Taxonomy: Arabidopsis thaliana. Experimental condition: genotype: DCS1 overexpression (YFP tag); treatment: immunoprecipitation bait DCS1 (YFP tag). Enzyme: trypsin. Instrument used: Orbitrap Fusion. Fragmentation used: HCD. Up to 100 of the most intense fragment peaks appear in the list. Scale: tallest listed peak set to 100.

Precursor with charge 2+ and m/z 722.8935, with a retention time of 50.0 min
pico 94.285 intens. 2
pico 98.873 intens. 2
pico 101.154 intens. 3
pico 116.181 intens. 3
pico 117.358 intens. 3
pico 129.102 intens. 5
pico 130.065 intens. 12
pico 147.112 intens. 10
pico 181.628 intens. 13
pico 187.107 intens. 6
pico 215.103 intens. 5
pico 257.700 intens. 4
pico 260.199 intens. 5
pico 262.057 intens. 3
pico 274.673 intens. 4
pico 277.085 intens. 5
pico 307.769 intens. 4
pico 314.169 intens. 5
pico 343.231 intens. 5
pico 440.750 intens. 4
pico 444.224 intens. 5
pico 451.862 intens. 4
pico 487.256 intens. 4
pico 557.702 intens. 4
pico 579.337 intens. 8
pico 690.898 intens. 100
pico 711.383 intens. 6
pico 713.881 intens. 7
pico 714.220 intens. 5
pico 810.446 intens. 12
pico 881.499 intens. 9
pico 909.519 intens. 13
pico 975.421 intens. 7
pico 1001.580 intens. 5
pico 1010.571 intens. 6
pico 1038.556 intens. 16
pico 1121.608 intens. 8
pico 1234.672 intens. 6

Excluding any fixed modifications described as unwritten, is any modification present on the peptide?
Yes. On the peptide: oxidation on M11.

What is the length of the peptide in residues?
It has 13 residues.

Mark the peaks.
147.112 (y(1) +K), 260.199 (y(2) +I), 1001.580 (y(9)), 579.337 (y(10)^2 +R), 444.224 (b(4)), 711.383 (b(7) +PGL), 810.446 (b(8) +V), 909.519 (b(9) +V), 1038.556 (b(10) +E), 129.102 (y(1)-H2O), 1010.571 (a(10)), 690.898 (precursor-CH4SO^2), 713.881 (precursor-H2O^2)

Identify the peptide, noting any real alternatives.
TADRPGLVVEM[Oxidation]IK
Confidence: 0.99

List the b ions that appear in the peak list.
b4, b7, b8, b9 and b10.